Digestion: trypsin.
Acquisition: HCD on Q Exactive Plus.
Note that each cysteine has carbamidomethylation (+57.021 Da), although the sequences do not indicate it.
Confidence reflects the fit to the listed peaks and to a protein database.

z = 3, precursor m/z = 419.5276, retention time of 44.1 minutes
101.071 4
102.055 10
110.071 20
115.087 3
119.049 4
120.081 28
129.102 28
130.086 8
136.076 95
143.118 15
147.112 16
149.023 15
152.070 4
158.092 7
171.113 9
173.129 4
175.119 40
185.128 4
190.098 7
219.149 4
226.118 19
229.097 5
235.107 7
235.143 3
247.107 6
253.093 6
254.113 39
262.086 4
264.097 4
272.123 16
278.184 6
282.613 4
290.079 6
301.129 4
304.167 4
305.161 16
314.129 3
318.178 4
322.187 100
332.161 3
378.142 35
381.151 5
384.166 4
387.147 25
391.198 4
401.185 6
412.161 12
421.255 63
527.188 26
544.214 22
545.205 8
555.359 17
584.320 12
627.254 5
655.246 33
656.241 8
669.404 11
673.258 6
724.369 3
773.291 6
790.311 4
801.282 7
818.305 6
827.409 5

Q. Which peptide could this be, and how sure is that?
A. EYHDQYVFR - firm

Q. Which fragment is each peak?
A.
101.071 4 imm(Q)
102.055 10 a1
110.071 20 imm(H)
115.087 3 n/a
119.049 4 n/a
120.081 28 imm(F)
129.102 28 n/a
130.086 8 n/a
136.076 95 imm(Y)
143.118 15 n/a
147.112 16 n/a
149.023 15 n/a
152.070 4 n/a
158.092 7 y1-NH3
171.113 9 n/a
173.129 4 n/a
175.119 40 y1
185.128 4 n/a
190.098 7 n/a
219.149 4 n/a
226.118 19 n/a
229.097 5 n/a
235.107 7 n/a
235.143 3 n/a
247.107 6 n/a
253.093 6 internal HD
254.113 39 n/a
262.086 4 n/a
264.097 4 b4-H2O^2
272.123 16 n/a
278.184 6 n/a
282.613 4 n/a
290.079 6 n/a
301.129 4 internal YH
304.167 4 n/a
305.161 16 y2-NH3
314.129 3 n/a
318.178 4 n/a
322.187 100 y2
332.161 3 n/a
378.142 35 n/a
381.151 5 internal HDQ
384.166 4 n/a
387.147 25 n/a
391.198 4 internal QYV
401.185 6 n/a
412.161 12 b3-H2O
421.255 63 y3
527.188 26 b4-H2O
544.214 22 internal YHDQ
545.205 8 b4
555.359 17 n/a
584.320 12 y4
627.254 5 n/a
655.246 33 b5-H2O
656.241 8 b5-NH3
669.404 11 n/a
673.258 6 b5
724.369 3 n/a
773.291 6 n/a
790.311 4 n/a
801.282 7 n/a
818.305 6 b6-H2O
827.409 5 y6